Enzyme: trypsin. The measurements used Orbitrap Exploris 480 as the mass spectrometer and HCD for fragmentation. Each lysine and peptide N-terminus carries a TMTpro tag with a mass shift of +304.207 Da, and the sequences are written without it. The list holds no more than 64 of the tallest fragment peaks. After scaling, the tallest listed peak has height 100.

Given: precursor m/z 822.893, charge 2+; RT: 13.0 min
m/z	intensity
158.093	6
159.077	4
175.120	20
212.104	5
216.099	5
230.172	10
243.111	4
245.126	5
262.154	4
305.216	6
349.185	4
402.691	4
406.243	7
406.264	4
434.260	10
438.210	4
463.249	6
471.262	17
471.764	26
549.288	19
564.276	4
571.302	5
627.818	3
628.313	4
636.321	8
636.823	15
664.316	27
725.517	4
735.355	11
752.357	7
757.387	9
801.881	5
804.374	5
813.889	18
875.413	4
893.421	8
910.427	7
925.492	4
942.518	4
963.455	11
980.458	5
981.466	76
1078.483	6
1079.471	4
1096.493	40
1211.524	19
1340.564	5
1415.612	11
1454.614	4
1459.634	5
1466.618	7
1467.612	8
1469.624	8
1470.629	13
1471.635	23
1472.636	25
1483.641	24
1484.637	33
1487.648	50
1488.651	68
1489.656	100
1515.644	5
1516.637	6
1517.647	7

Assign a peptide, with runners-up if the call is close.
EDDASASTSQSSR
Assignment confidence: almost certain, 99%

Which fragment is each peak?
158.093 y1-NH3, 175.120 y1, 245.126 y2-NH3, 262.154 y2, 305.216 cleaved tag, 349.185 y3, 406.264 a1, 434.260 b1, 549.288 b2, 564.276 y5, 636.321 a3, 664.316 b3, 735.355 b4, 752.357 y7, 804.374 b5-H2O, 813.889 parent-H2O 2+, 875.413 b6-H2O, 893.421 b6, 910.427 y9, 963.455 y10-H2O, 980.458 b7, 981.466 y10, 1078.483 y11-H2O, 1079.471 y11-NH3, 1096.493 y11, 1211.524 y12

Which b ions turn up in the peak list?
b1, b2, b3, b4, b6 and b7.

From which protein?
Eukaryotic translation initiation factor 4B (Eif4b, Q8BGD9), residues 344 to 356.

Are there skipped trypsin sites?
There are none.